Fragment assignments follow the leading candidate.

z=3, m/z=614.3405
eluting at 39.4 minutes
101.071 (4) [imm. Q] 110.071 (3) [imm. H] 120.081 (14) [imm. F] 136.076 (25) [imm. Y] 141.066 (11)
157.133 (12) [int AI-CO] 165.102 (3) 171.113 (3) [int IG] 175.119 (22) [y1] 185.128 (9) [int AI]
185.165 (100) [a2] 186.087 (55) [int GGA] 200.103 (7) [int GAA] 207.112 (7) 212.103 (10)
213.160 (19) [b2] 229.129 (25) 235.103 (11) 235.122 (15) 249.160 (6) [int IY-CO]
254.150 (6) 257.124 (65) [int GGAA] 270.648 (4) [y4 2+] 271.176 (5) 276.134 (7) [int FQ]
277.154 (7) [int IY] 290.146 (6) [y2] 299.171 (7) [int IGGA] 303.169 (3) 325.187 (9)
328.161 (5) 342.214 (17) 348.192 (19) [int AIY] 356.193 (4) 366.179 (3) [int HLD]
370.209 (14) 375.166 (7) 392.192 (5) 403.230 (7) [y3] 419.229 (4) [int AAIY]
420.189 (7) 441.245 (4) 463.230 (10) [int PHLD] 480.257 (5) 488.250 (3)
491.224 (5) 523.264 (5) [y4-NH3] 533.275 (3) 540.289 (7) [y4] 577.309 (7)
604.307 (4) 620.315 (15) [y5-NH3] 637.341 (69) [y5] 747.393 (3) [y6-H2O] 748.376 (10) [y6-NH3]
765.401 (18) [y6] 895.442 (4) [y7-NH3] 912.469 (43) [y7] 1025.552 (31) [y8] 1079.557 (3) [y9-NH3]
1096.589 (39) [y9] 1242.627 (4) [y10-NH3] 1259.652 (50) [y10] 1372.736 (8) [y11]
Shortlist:
#1 VIGGAAIYALFQPHLDR | 0.99
Modifications: none
Precursor error: +0.1 ppm
Bond coverage: 12 of 16
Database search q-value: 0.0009
Source protein: Dihydrofolate reductase HdrA (hdrA, P15093)
Position in protein: 99-115
Neutral mass: 1840.000 Da
Specificity: one end was not made by the enzyme

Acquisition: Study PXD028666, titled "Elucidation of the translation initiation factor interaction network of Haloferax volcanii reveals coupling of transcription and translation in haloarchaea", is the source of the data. The sample was sourced from Haloferax volcanii. Experimental condition: material: cytoplasmic extract, nickel affinity eluate; extract: His6-tag co-affinity isolation, tryptic digest. Proteins were subjected to digestion with trypsin. Spectra from LTQ Orbitrap Velos, fragmentation method HCD.